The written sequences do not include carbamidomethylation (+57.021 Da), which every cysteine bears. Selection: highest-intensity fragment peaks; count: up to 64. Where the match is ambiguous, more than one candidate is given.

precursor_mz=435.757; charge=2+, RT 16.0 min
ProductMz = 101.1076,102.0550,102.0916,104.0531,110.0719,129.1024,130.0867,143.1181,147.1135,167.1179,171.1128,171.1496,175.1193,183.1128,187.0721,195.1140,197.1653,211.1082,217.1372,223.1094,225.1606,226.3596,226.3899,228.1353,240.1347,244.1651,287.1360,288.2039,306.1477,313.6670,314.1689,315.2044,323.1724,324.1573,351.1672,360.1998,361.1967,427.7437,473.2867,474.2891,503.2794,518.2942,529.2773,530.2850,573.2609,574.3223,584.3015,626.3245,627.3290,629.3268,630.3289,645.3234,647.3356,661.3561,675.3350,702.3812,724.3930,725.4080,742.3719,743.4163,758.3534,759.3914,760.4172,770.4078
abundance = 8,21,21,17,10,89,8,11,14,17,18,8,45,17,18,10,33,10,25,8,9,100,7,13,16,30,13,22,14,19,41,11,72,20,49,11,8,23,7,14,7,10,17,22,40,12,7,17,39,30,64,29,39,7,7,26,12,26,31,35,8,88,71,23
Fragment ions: 147.11: y1 +K, 244.17: y2 +P, 315.20: y3 +A, 503.28: y5 +TS, 574.32: y6 +A, 724.39: b8, 129.10: y1-H2O, 130.09: y1-NH3, 183.11: b2-NH3, 101.11: a1
Best match: KAPATSAPK (prob. 0.90)
Explained intensity: 13%
Backbone bonds with an ion: 5 of 8
Protein match: Nascent polypeptide-associated complex subunit alpha, muscle-specific form (NACA, E9PAV3)
Taxon: Homo sapiens
Residues the ladder does not order: K1-P3, T5-S6

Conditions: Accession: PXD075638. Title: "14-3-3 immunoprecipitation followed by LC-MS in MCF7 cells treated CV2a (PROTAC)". Sample species: Homo sapiens. Pan-14-3-3 antibody immunoprecipitation from 1 mg lysate on protein A/G magnetic beads, on-bead trypsin digestion, C18 desalting; nanoLC C18 50 cm, 68 min gradient, Orbitrap Exploris 480, DDA HCD positive mode. Sample conditions: strain: MCF7; material: cells; extract: pan-14-3-3 immunoprecipitation. Digestion enzyme: trypsin. Fragmentation by HCD; spectra measured on Orbitrap Exploris 480.